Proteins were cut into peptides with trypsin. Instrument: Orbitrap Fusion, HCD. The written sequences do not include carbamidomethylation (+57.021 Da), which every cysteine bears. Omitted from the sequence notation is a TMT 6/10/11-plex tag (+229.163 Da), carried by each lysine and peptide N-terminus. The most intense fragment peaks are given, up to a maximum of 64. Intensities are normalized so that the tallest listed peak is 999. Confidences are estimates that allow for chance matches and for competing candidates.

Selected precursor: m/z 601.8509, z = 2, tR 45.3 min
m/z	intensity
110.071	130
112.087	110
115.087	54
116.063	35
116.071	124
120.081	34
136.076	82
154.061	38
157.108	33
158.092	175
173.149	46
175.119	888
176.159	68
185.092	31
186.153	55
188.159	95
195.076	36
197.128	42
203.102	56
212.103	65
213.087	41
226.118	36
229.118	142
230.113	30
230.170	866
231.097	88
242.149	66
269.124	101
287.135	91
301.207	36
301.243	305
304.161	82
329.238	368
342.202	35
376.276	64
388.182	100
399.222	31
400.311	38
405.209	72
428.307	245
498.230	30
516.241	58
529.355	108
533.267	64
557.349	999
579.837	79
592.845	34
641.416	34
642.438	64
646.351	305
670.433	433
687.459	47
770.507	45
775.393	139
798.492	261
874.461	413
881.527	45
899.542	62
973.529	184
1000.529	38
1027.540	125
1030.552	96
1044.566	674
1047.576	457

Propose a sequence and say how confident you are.
1. VVEIQTER	very strong, 99%

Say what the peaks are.
557.349 b3, 175.119 y1, 230.170 cleaved tag, 670.433 b4, 874.461 y7, 329.238 b1, 301.243 a1, 646.351 y5, 798.492 b5, 428.307 b2, 158.092 y1-17, 229.118 VE internal, 775.393 y6, 112.087 Imm-R-17, 529.355 a3, 388.182 y3-17, 287.135 y2-17, 231.097 TE internal, 304.161 y2, 405.209 y3, 242.149 IQ internal, 212.103 QT-18 internal, 533.267 y4, 642.438 a4, 899.542 b6, 516.241 y4-17, 203.102 TE-28 internal, 881.527 b6-18, 213.087 TE-18 internal, 400.311 a2, 342.202 VEI internal, 592.845 parent-18(2+), 157.108 y1-18, 230.113 QT internal

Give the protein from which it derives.
Spectrin beta chain (beta-Spec, M9PF16), residues 2150 to 2157.

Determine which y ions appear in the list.
y1, y2, y3, y4, y5, y6 and y7.

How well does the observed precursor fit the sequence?
m/z (calc) = 601.8507; error = +0.3 ppm.

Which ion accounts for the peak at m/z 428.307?
m/z 428.307 is assigned as b2, that is, the first 2 residues (VV), charge 1+.